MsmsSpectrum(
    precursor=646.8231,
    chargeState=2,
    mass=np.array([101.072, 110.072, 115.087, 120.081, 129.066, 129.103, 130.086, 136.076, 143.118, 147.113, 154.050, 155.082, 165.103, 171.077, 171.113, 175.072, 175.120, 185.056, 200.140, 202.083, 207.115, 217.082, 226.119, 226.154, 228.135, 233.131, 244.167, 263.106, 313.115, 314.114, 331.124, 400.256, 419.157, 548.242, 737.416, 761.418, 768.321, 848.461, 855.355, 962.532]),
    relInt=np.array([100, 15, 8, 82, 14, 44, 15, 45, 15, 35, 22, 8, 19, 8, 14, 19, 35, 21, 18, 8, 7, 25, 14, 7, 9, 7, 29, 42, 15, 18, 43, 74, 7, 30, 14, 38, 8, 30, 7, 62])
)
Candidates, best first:
  DSQPQTYGLGVK, 0.90
PTMs: none; Molecular formula: C56H89N15O20; Calculated mass: 1291.6408 Da; Precursor mass error: -7.1 ppm; Source protein: Electron transfer flavoprotein-ubiquinone oxidoreductase (SMACR_03404, A0A8S8ZU41); Location: 296-307; Species: Sordaria macrospora; Precursor neutral mass: 1291.632 Da
Peak assignments: 101.072 (Q immonium), 129.103 (y1-H2O), 130.086 (y1-NH3), 136.076 (Y immonium), 147.113 (y1), 175.072 (a2), 185.056 (b2-H2O), 228.135 (GLG internal), 313.115 (b3-H2O), 331.124 (b3), 737.416 (y7), 848.461 (y8-NH3), 962.532 (y9)

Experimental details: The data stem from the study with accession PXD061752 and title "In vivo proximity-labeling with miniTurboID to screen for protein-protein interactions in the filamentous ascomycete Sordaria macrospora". Organism: Sordaria macrospora. Proximity labeling (BioID) with a smaller miniTurboID biotin ligase was tested in the filamentous fungus Sordaria macrospora, using the STRIPAK interactor SCI1 as bait. Strains expressing SCI1-TurboID, SCI1-miniTurboID (complementing a sci1 deletion) or free TurboID (control) were grown in three biological replicates, and biotinylated proteins were enriched and identified by label-free LC-MS. Mycelium grown 3 days in BMM, biotin pulse; lysis, Strep-Tactin affinity capture of biotinylated proteins, SDS-PAGE, in-gel trypsin digestion, C18 StageTips; nanoLC C18 on Q Exactive HF, data-dependent top10 HCD; MaxQuant LFQ. Proteolytic enzyme: trypsin. Data acquired on Q Exactive HF. These are deconvoluted peaks, so an ion of higher charge, the precursor included, can appear at its 1+ m/z.